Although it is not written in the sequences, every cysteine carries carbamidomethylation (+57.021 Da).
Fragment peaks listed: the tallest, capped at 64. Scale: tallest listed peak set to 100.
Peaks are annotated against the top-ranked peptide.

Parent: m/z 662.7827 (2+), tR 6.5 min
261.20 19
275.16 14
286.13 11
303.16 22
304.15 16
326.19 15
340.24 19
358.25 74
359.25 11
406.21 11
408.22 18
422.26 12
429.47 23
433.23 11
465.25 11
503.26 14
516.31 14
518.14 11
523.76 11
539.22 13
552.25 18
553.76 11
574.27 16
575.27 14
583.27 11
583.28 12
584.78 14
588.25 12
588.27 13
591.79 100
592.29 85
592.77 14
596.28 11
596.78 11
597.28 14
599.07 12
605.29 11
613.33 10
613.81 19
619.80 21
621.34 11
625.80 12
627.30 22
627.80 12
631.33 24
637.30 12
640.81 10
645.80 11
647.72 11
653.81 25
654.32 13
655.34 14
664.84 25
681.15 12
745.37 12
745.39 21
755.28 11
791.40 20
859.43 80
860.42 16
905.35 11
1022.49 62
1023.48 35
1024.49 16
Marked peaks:
261.20 → y2
358.25 → y3
516.31 → y5
631.33 → y6
745.39 → y7
859.43 → y8
1022.49 → y9
591.79 → y10(2+)
627.30 → y11(2+)
303.16 → b3
340.24 → y3-H2O
613.33 → y6-H2O
791.40 → b7-H2O
275.16 → a3
552.25 → a5
653.81 → p-H2O(2+)
359.25 → y3 iso1
860.42 → y8 iso1
1023.48 → y9 iso1
First choice: AACYNNDGTPNK 99%
Modifications: only the fixed ones | Calculated monoisotopic mass: 1323.5514 Da | Precursor error: -0.4 ppm | Cleavages seen: 9 of 11 | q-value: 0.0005 | Organism: Saccharomyces cerevisiae | Observed mass: 1323.551 Da | Residues the ladder does not order: G8-T9, N11-K12

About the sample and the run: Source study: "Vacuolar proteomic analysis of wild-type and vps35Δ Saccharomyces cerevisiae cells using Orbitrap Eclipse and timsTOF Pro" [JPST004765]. The sample was taken from Saccharomyces cerevisiae. The peptides result from digestion with trypsin. Fragments were measured at unit resolution, so match them within 0.5 m/z.